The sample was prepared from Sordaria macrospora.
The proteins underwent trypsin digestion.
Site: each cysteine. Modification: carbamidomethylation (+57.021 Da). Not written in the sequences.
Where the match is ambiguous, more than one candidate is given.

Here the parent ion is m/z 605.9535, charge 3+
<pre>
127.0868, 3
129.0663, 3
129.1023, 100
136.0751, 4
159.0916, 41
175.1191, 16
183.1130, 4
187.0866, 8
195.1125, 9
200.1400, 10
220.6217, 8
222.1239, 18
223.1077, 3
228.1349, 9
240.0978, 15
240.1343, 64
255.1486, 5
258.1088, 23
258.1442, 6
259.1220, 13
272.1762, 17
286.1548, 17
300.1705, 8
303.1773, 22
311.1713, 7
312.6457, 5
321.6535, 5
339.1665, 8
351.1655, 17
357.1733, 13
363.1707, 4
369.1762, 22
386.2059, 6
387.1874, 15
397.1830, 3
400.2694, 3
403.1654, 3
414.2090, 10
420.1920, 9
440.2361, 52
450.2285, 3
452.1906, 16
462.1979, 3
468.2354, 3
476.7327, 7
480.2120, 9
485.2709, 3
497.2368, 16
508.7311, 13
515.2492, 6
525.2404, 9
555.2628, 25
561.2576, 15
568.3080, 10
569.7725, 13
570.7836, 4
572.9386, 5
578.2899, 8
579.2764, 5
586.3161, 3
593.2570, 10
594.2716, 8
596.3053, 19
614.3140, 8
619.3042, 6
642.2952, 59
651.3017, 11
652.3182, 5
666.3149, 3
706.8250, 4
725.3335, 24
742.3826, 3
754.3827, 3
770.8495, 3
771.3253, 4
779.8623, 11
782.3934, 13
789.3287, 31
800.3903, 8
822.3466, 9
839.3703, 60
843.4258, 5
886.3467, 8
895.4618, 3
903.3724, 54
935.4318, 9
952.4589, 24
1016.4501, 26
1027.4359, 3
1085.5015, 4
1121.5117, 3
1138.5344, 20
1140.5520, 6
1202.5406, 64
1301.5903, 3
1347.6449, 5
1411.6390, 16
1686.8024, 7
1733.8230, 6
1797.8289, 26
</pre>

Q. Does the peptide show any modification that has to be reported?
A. Yes, it is modified: oxidation on M9.

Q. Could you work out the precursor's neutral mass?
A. 1814.839 Da, obtained as 3 × (m/z − 1.00728).

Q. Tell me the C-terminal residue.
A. Arginine, written R.

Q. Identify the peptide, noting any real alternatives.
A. EKEQVWLNM(+15.99)SDHQR (0.99)

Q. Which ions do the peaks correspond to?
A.
W immonium 159.0916
y1 175.1191
internal QV-CO 200.1400
y3²⁺ 220.6217
internal QV 228.1349
internal EQ-H2O 240.0978
b2-H2O 240.1343
internal EQ 258.1088
b2 258.1442
internal WL-CO 272.1762
y2-NH3 286.1548
internal WL 300.1705
y2 303.1773
y5-H2O²⁺ 312.6457
y5²⁺ 321.6535
b3-H2O 369.1762
internal KEQ 386.2059
b3 387.1874
y7-CH4SO²⁺ 420.1920
y3 440.2361
y7²⁺ 452.1906
internal LNM(+15.99)S 462.1979
y8-CH4SO²⁺ 476.7327
internal KEQV 485.2709
b4-H2O 497.2368
y8²⁺ 508.7311
b4 515.2492
y4 555.2628
a5 586.3161
y9-NH3²⁺ 593.2570
b5-H2O 596.3053
b5 614.3140
y10-CH4SO²⁺ 619.3042
y5 642.2952
y10²⁺ 651.3017
y11-NH3²⁺ 706.8250
y6-CH4SO 725.3335
y12-H2O²⁺ 770.8495
y6-H2O 771.3253
y12²⁺ 779.8623
y6 789.3287
b6 800.3903
y7-CH4SO 839.3703
y7-NH3 886.3467
b7-H2O 895.4618
y7 903.3724
y8-CH4SO 952.4589
y8 1016.4501
y9-CH4SO 1138.5344
y9 1202.5406
y10 1301.5903
y11-H2O 1411.6390
y13 1686.8024

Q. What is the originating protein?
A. NADP-dependent oxidoreductase domain-containing protein (SMACR_01143, A0A8S8ZTS8), residues 324 to 337.

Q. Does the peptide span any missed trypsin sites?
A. Missed sites: 1, after K2.